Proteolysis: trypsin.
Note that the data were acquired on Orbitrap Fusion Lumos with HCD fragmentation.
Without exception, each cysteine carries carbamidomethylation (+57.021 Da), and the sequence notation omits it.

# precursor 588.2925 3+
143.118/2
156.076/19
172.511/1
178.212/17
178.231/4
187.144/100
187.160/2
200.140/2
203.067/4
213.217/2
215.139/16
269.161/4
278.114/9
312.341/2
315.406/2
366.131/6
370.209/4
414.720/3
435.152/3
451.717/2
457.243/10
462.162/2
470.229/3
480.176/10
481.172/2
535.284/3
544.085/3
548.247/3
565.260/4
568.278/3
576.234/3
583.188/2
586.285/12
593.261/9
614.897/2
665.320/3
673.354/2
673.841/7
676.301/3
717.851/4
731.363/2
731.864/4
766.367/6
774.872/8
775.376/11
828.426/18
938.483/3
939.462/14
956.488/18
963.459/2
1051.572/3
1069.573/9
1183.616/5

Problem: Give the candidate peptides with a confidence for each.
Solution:
- TLSDYNIQK[GG]ESTLH | 99%

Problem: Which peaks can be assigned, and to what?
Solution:
  156.076 y1
  269.161 y2
  370.209 y3
  457.243 y4
  586.285 y5
  828.426 y6
  414.720 y6++
  956.488 y7
  1069.573 y8
  535.284 y8++
  1183.616 y9
  673.841 y10++
  731.363 y11++
  774.872 y12++
  215.139 b2
  568.278 y5-H2O
  938.483 y7-H2O
  939.462 y7-NH3
  470.229 y7-NH3++
  1051.572 y8-H2O
  665.320 y10-NH3++
  766.367 y12-NH3++
  676.301 b6-H2O
  187.144 a2
  203.067 SD internal
  278.114 YN internal
  366.131 SDY internal
  480.176 SDYN internal
  731.864 y11++ iso1
  775.376 y12++ iso1